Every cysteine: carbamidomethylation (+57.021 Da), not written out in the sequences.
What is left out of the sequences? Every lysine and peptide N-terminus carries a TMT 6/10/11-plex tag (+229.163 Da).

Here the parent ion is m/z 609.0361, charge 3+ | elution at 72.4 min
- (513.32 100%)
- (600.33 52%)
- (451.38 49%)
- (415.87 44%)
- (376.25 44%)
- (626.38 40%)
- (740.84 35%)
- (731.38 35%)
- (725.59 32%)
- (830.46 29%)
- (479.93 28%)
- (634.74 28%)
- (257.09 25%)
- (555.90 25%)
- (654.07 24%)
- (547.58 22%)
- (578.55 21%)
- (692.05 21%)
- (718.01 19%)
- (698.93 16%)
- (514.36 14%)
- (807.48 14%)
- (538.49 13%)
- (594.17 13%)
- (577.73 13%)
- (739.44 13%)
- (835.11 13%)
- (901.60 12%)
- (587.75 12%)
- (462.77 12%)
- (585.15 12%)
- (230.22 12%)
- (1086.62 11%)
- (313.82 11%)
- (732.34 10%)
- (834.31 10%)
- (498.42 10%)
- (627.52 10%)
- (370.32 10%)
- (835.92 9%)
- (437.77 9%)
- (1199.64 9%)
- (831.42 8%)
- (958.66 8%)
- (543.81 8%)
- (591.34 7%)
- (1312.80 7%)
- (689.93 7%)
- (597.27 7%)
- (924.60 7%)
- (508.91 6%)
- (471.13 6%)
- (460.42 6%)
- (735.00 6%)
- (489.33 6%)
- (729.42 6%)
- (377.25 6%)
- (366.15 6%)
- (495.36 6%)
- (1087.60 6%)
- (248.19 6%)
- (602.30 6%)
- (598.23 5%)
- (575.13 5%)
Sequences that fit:
1) SATLEVAGQLIHK - near certain, 99%
Chemical formula: C76[13C]8H143N19[15N]2O23; Calculated monoisotopic mass: 1824.0875 Da; Precursor error: -0.6 ppm; Backbone bonds with an ion: 10 of 12; Protein match: Intercellular adhesion molecule 1 (ICAM1, P05362); Protein's organism: Homo sapiens; Termini: one end was not made by the enzyme
Fragment annotation:
513.32,y2+
600.33,b10++
451.38,b7++
415.87,b6++
376.25,y1+
626.38,y3+
731.38,b5+
725.59,b12++
830.46,b6+
479.93,b8++
257.09,y2++
514.36,y2+ iso1
739.44,y4+
901.60,b7+
462.77,y6++
1086.62,b9+
313.82,y3++
732.34,b5+ iso1
498.42,y7++
627.52,y3+ iso1
370.32,y4++ or b2-H2O+
1199.64,b10+
831.42,b6+ iso1
958.66,b8+
543.81,b9++
591.34,b10-H2O++
1312.80,b11+
924.60,y6+
489.33,b3+
377.25,y1+ iso1
495.36,y2-H2O+
1087.60,b9+ iso1
602.30,b4+

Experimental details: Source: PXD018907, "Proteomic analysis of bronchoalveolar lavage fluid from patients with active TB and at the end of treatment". Species: Homo sapiens. Experimental condition: material: bronchoalveolar lavage fluid supernatant; mixed groups: active TB pretreatment and end of treatment in one TMT set; extract: albumin and IgG depleted, C18 StageTip fractionated peptides; fraction: fraction 7. Digestion: trypsin. For these measurements the instrument was Orbitrap Fusion Lumos and fragmentation was done by CID. Fragment m/z values are accurate only to about 0.5.